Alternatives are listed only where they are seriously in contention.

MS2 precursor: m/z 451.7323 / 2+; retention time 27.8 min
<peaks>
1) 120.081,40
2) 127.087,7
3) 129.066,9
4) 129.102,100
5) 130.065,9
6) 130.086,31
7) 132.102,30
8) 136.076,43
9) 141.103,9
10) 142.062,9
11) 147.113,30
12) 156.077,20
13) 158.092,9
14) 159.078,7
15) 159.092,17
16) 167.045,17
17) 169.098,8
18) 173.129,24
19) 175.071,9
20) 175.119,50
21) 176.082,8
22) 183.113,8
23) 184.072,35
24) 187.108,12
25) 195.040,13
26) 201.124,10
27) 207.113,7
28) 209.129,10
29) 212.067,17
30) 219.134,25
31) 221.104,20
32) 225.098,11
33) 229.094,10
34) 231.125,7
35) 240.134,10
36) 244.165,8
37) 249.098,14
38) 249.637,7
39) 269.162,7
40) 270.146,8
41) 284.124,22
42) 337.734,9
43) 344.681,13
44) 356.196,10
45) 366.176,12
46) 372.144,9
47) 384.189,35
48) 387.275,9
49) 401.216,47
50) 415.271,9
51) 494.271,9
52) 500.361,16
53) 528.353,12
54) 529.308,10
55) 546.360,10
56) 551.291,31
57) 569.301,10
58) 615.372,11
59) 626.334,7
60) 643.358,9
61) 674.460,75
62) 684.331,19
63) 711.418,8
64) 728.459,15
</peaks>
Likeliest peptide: KASNPADSL [0.99]
Modifications: none; Formula: C37H63N11O15; Monoisotopic mass: 901.4505 Da; Error: -0.5 ppm; Neutral mass: 901.450 Da; Specificity: one end was not made by the enzyme
Ion assignments:
<peaks>
1) 120.081,40 <?>
2) 127.087,7 <?>
3) 129.066,9 <?>
4) 129.102,100 <?>
5) 130.065,9 <?>
6) 130.086,31 <?>
7) 132.102,30 <y1>
8) 136.076,43 <?>
9) 141.103,9 <?>
10) 142.062,9 <?>
11) 147.113,30 <?>
12) 156.077,20 <?>
13) 158.092,9 <?>
14) 159.078,7 <?>
15) 159.092,17 <?>
16) 167.045,17 <?>
17) 169.098,8 <?>
18) 173.129,24 <?>
19) 175.071,9 <?>
20) 175.119,50 <?>
21) 176.082,8 <?>
22) 183.113,8 <b2-NH3>
23) 184.072,35 <?>
24) 187.108,12 <?>
25) 195.040,13 <?>
26) 201.124,10 <y2-H2O>
27) 207.113,7 <?>
28) 209.129,10 <?>
29) 212.067,17 <?>
30) 219.134,25 <y2>
31) 221.104,20 <?>
32) 225.098,11 <?>
33) 229.094,10 <?>
34) 231.125,7 <?>
35) 240.134,10 <?>
36) 244.165,8 <?>
37) 249.098,14 <?>
38) 249.637,7 <b5^2+>
39) 269.162,7 <b3-H2O>
40) 270.146,8 <b3-NH3>
41) 284.124,22 <int(PAD)>
42) 337.734,9 <?>
43) 344.681,13 <?>
44) 356.196,10 <?>
45) 366.176,12 <?>
46) 372.144,9 <?>
47) 384.189,35 <b4-NH3>
48) 387.275,9 <?>
49) 401.216,47 <b4>
50) 415.271,9 <?>
51) 494.271,9 <?>
52) 500.361,16 <?>
53) 528.353,12 <?>
54) 529.308,10 <?>
55) 546.360,10 <?>
56) 551.291,31 <b6-H2O>
57) 569.301,10 <b6>
58) 615.372,11 <?>
59) 626.334,7 <?>
60) 643.358,9 <?>
61) 674.460,75 <?>
62) 684.331,19 <b7>
63) 711.418,8 <?>
64) 728.459,15 <?>
</peaks>

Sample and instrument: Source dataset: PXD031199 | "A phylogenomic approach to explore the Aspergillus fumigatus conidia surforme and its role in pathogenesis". Experimental condition: material: conidial surface peptides (trypsin shaving); medium: potato dextrose agar. The peptides result from digestion with trypsin. Acquired on Q Exactive HF.